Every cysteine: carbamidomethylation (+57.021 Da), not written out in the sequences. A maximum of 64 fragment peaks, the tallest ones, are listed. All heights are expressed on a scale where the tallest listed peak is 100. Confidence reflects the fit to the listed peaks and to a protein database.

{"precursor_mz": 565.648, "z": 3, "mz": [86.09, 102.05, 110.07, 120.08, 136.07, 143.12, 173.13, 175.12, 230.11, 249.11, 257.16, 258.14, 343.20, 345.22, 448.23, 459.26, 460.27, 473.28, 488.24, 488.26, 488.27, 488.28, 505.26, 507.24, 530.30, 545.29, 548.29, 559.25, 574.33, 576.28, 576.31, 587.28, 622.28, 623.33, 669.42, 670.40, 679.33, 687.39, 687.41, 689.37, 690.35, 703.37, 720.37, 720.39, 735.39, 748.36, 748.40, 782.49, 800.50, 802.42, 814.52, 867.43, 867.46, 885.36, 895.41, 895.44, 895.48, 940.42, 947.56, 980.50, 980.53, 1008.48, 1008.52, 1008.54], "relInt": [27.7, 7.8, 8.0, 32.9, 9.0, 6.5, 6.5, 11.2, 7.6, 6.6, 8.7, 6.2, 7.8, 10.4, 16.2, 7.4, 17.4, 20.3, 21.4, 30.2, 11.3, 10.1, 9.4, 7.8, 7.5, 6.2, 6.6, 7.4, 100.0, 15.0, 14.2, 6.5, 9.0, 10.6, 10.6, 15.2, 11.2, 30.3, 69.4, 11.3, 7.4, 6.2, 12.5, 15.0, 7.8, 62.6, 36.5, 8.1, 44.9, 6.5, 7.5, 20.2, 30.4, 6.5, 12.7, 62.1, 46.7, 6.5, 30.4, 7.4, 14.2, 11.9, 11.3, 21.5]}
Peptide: RSLMPYFLLTQAVR
Probability correct: 0.99
Could also be: none in contention
Modifications: none; Chemical formula: C78H127N21O19S; Cleavages seen: 8 of 13; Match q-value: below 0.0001; Protein: 26S proteasome non-ATPase regulatory subunit 3 (PSMD3, O43242); Species: Homo sapiens; Neutral mass: 1693.922 Da; Residues the ladder does not order: R1-M4, P5-Y6, A12-V13
Peaks accounted for: 86.09 -> L/I immonium | 175.12 -> y1+ | 230.11 -> TQ internal | 257.16 -> y2-NH3+ | 345.22 -> y3+ | 448.23 -> b7++ | 460.27 -> a4+ | 473.28 -> y4+ | 488.26 -> b4+ | 574.33 -> y5+ | 669.42 -> y6-H2O+ | 687.41 -> y6+ | 748.36 -> b6+ | 782.49 -> y7-H2O+ | 800.50 -> y7+ | 895.44 -> b7+ | 947.56 -> y8+ | 980.53 -> a8+ | 1008.54 -> b8+

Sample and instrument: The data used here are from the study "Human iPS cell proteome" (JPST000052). Species: Homo sapiens. Sample details: strain: 201B7 (induced pluripotent stem cell line); material: cells. The proteins had been digested by trypsin. The instrument was TripleTOF 5600.